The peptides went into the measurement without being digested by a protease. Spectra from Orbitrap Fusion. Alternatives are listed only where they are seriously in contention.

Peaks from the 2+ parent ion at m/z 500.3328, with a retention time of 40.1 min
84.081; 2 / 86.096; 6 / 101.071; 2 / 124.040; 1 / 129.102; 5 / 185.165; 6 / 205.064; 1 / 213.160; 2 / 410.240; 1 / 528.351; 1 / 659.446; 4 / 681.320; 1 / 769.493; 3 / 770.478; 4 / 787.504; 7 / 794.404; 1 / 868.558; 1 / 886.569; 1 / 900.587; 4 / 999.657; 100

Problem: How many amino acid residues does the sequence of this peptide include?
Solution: 9 residues in total.

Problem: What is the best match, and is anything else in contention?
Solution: VLQGKLTKL
How sure: confident

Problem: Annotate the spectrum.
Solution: prec 999.657, y7 787.504, immonium L/I 86.096, a2 185.165, y8 900.587, y6 659.446, y7-NH3 770.478, y7-H2O 769.493, b2 213.160, immonium K-NH3 84.081, immonium Q 101.071, b8 868.558

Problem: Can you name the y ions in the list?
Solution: y6, y7 and y8.